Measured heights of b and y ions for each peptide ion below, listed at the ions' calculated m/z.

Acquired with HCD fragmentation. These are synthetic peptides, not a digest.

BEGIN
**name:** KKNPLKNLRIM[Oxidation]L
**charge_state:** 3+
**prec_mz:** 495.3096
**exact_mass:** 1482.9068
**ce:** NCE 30
129.102 [100] "b2++"
132.102 [17] "y1"
257.197 [7] "b2"
279.137 [7] "y2"
291.192 [7] "b5++"
355.240 [26] "b6++"
371.240 [7] "b3"
388.228 [2] "y6++"
392.221 [3] "y3"
412.261 [8] "b7++"
452.276 [31] "y7++"
468.293 [61] "b4"
468.803 [5] "b8++"
508.818 [3] "y8++"
546.854 [7] "b9++"
548.323 [16] "y4"
557.344 [24] "y9++"
581.377 [24] "b5"
603.396 [5] "b10++"
614.366 [45] "y10++"
661.407 [23] "y5"
676.913 [14] "b11++"
678.413 [57] "y11++"
709.472 [6] "b6"
775.449 [72] "y6"
903.544 [29] "y7"
1016.628 [1] "y8"
1113.681 [5] "y9"
END

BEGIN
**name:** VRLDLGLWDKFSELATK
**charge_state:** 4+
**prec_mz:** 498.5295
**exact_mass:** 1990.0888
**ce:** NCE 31
147.113 [11] "y1"
216.644 [1] "y4++"
242.648 [3] "b4++"
248.160 [15] "y2"
256.177 [2] "b2"
299.190 [1] "b5++"
319.198 [13] "y3"
327.700 [3] "b6++"
369.261 [1] "b3"
384.242 [1] "b7++"
398.216 [1] "y7++"
408.880 [2] "y10+++"
432.282 [11] "y4"
446.575 [2] "y11+++"
462.263 [12] "y8++"
484.288 [53] "b4"
519.777 [16] "y9++"
561.324 [5] "y5"
597.372 [13] "b5"
612.817 [46] "y10++"
631.347 [1] "y16+++"
648.356 [17] "y6"
654.393 [100] "b6"
669.359 [9] "y11++"
672.377 [1] "b11++"
697.869 [11] "y12++"
715.893 [1] "b12++"
767.477 [20] "b7"
780.414 [2] "b13++"
795.425 [28] "y7"
923.520 [8] "y8"
953.557 [2] "b8"
1038.547 [9] "y9"
1068.584 [3] "b9"
1196.679 [1] "b10"
1224.626 [1] "y10"
END

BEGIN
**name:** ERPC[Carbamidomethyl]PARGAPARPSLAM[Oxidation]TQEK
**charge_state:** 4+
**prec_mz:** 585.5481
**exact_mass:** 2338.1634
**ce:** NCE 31
147.113 [61] "y1"
276.155 [23] "y2"
286.151 [22] "b2"
434.216 [16] "b7++"
440.563 [43] "b12+++"
498.246 [16] "b9++"
510.755 [13] "y9++"
563.298 [49] "b16+++"
582.291 [29] "b11++"
612.310 [28] "b17+++"
624.324 [11] "y11++"
645.993 [46] "b18+++"
672.851 [16] "y12++"
685.347 [79] "y19+++"
688.679 [74] "b19+++"
723.334 [19] "y6"
731.693 [100] "b20+++"
736.880 [19] "y14++"
836.418 [10] "y7"
1020.503 [17] "y9"
END

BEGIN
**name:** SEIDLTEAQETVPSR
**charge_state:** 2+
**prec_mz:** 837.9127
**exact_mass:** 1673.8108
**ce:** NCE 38
175.119 [21] "y1"
217.082 [86] "b2"
262.151 [4] "y2"
330.166 [17] "b3"
359.204 [100] "y3"
445.193 [23] "b4"
458.272 [20] "y4"
558.277 [3] "b5"
559.320 [26] "y5"
659.325 [1] "b6"
688.362 [20] "y6"
788.367 [1] "b7"
816.421 [26] "y7"
887.458 [53] "y8"
1016.501 [41] "y9"
1117.548 [61] "y10"
1230.632 [19] "y11"
1345.659 [23] "y12"
1458.743 [3] "y13"
END

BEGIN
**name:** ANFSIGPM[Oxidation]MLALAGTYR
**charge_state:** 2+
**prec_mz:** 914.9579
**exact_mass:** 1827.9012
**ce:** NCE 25
175.119 [7] "y1"
186.087 [10] "b2"
333.156 [7] "b3"
420.188 [19] "b4"
496.251 [13] "y4"
533.272 [7] "b5"
567.289 [11] "y5"
620.315 [15] "y11++"
648.826 [19] "y12++"
680.373 [11] "y6"
705.368 [15] "y13++"
748.884 [11] "y14++"
751.410 [12] "y7"
822.418 [8] "y15++"
864.494 [8] "y8"
1239.622 [42] "y11"
1296.644 [100] "y12"
1409.728 [14] "y13"
1496.760 [7] "y14"
1643.828 [4] "y15"
END

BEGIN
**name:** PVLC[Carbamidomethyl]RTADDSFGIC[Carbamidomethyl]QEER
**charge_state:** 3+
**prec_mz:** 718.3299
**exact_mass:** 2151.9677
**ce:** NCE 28
175.119 [16] "y1"
197.128 [30] "b2"
304.162 [8] "y2"
310.213 [6] "b3"
361.150 [19] "y5++"
417.692 [6] "y6++"
433.204 [9] "y3"
446.203 [8] "y7++"
457.232 [10] "b8++"
514.745 [29] "b9++"
519.737 [12] "y8++"
558.261 [31] "b10++"
561.263 [21] "y4"
631.795 [7] "b11++"
660.306 [28] "b12++"
716.848 [3] "b13++"
721.293 [85] "y5"
798.429 [3] "b7"
834.377 [26] "y6"
842.373 [3] "y14++"
891.399 [73] "y7"
913.456 [4] "b8"
922.389 [20] "y15++"
978.931 [100] "y16++"
1028.465 [37] "y17++"
1028.483 [37] "b9"
1038.467 [10] "y8"
1115.515 [19] "b10"
1125.499 [12] "y9"
1240.526 [7] "y10"
1262.583 [7] "b11"
1319.605 [15] "b12"
END

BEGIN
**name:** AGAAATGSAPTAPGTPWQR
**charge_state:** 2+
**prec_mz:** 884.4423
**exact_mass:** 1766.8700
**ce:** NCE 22
175.119 [3] "y1"
271.140 [3] "b4"
303.178 [1] "y2"
342.177 [6] "b5"
443.225 [7] "b6"
500.246 [4] "b7"
555.788 [1] "y10++"
586.310 [22] "y4"
587.278 [9] "b8"
658.315 [39] "b9"
687.357 [2] "y5"
713.857 [8] "y14++"
744.379 [1] "y6"
749.376 [5] "y15++"
755.368 [1] "b10"
784.894 [1] "y16++"
820.413 [1] "y17++"
841.432 [68] "y7"
856.416 [5] "b11"
912.469 [9] "y8"
927.453 [33] "b12"
1013.516 [2] "y9"
1081.527 [1] "b14"
1110.569 [100] "y10"
1181.606 [14] "y11"
1182.575 [13] "b15"
1268.638 [9] "y12"
1325.660 [17] "y13"
1426.707 [9] "y14"
1497.745 [1] "y15"
1593.766 [1] "b18"
END

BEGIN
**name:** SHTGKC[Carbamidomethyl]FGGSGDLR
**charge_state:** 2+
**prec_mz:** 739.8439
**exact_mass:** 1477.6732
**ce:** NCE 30
175.119 [11] "y1"
225.098 [88] "b2"
288.203 [100] "y2"
326.146 [35] "b3"
460.251 [3] "y4"
511.262 [9] "b5"
627.798 [32] "y12++"
661.326 [20] "y7"
696.328 [14] "y13++"
808.395 [21] "y8"
818.361 [4] "b7"
968.425 [48] "y9"
1096.520 [6] "y10"
1153.542 [41] "y11"
1191.485 [42] "b12"
1254.590 [51] "y12"
END

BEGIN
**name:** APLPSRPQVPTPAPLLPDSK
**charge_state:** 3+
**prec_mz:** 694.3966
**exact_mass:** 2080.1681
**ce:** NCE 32
147.113 [26] "y1"
169.097 [85] "b2"
234.145 [32] "y2"
282.181 [24] "b3"
379.234 [8] "b4"
385.226 [18] "y7++"
446.225 [82] "y4"
473.777 [7] "b9++"
559.309 [18] "y5"
568.322 [7] "y11++"
769.445 [50] "y7"
840.483 [9] "y8"
900.504 [100] "y17++"
937.535 [31] "y9"
946.547 [19] "b9"
957.046 [20] "y18++"
1038.583 [7] "y10"
1135.636 [19] "y11"
1144.647 [17] "b11"
1312.737 [8] "b13"
END

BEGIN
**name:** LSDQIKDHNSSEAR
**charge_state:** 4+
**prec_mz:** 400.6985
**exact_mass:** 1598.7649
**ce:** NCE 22
175.119 [2] "y1"
201.123 [2] "b2"
246.156 [2] "y2"
275.135 [1] "y5++"
351.177 [2] "b9+++"
375.199 [3] "y3"
380.188 [2] "b10+++"
428.881 [4] "y11+++"
444.209 [1] "b4"
462.231 [20] "y4"
467.224 [14] "y12+++"
469.241 [2] "b8++"
496.234 [100] "y13+++"
522.247 [3] "y9++"
549.263 [5] "y5"
578.789 [3] "y10++"
642.818 [2] "y11++"
663.306 [2] "y6"
END